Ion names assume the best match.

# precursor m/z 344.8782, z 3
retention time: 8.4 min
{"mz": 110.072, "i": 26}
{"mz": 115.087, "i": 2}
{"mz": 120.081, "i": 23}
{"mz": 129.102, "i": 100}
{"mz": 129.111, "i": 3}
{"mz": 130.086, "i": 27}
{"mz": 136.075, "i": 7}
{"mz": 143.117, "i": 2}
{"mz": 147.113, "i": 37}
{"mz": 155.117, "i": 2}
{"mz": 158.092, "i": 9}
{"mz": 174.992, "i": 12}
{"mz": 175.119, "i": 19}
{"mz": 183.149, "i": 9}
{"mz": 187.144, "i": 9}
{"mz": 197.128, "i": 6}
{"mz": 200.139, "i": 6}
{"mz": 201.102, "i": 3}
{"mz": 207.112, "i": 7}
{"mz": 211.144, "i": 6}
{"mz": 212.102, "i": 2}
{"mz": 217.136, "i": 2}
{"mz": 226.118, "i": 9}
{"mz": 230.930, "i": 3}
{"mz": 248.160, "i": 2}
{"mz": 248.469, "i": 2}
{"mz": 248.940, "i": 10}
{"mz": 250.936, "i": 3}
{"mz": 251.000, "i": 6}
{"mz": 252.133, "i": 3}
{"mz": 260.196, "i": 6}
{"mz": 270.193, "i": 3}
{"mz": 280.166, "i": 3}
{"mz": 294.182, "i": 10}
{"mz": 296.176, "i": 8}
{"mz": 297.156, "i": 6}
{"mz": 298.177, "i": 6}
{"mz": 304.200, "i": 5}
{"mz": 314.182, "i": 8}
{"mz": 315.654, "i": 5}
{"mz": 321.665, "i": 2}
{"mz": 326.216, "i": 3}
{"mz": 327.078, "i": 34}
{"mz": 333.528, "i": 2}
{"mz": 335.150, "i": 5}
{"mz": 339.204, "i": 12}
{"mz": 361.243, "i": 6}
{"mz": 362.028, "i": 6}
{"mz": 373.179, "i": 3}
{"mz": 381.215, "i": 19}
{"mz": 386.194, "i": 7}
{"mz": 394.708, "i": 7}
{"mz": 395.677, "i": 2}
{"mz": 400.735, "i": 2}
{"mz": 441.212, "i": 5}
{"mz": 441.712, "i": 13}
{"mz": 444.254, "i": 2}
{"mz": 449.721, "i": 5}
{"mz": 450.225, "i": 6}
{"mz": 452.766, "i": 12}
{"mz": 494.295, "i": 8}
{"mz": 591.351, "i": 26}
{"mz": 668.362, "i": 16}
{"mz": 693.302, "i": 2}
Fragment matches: 147.113 -> y1 +K, 294.182 -> y2 +F, 381.215 -> y3 +S, 494.295 -> y4 +L, 591.351 -> y5 +P, 296.176 -> y5^2, 452.766 -> y8^2 +NAK, 314.182 -> b3 +KNA, 129.102 -> y1-H2O, 130.086 -> y1-NH3, 444.254 -> y8-NH3^2, 226.118 -> b2-NH3, 297.156 -> b3-NH3, 339.204 -> prec-NH3^3, 280.166 -> int(PLS-H2O), 298.177 -> int(PLS), 120.081 -> immonium F
Putative peptide: KNAKPLSFK
ID confidence: firm, 99%
Modifications: none; Calculated monoisotopic mass: 1031.6128 Da; Intensity explained: 50%; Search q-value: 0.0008; Protein match: Peptidyl-prolyl cis-trans isomerase FKBP3 (FKBP3, Q00688); Position in protein: 157-165

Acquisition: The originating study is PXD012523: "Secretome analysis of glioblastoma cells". The material is from Homo sapiens. Cleavage enzyme: trypsin. Note that the data were acquired on Q Exactive with HCD fragmentation.